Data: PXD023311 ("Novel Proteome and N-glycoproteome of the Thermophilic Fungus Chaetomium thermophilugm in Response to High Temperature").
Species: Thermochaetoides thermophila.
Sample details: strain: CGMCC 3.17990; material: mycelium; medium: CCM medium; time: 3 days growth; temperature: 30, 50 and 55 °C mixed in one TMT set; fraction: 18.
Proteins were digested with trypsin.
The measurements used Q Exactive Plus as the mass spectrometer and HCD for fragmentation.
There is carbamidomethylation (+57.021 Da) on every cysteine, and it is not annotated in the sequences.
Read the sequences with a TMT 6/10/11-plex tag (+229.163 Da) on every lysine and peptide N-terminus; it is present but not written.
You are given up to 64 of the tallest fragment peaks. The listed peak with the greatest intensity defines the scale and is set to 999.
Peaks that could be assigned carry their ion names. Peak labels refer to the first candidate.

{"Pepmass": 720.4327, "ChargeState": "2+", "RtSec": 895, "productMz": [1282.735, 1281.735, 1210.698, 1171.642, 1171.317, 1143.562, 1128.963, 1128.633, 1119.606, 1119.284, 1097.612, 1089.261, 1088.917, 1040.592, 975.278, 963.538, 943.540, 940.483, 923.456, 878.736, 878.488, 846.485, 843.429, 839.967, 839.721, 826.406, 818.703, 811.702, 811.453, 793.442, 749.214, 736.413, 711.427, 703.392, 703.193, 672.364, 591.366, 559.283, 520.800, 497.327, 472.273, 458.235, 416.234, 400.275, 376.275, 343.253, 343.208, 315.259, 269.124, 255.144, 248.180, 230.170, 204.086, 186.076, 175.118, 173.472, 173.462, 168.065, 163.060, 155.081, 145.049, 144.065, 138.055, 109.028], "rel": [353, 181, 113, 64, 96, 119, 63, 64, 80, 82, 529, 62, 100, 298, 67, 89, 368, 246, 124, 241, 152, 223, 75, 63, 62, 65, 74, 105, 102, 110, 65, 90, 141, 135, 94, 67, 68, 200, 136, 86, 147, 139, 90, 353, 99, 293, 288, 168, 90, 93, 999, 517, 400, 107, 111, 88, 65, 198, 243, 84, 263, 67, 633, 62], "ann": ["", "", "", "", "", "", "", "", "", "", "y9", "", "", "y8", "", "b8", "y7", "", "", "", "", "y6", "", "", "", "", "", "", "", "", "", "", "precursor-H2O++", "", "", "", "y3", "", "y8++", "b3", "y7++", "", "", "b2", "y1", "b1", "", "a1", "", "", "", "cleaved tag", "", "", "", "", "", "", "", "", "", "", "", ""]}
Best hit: LGPPPSANTK
ID confidence: almost certain, 99%
Other contenders: n/a
Modifications: only the fixed ones
Elemental formula: C59[13C]8H112N14[15N]2O18
Monoisotopic mass: 1438.8550 Da
Share of listed intensity explained: 32%
Backbone bonds with an ion: 7 of 9
Species: Chaetomium thermophilum
Order taken from the database: P5-A7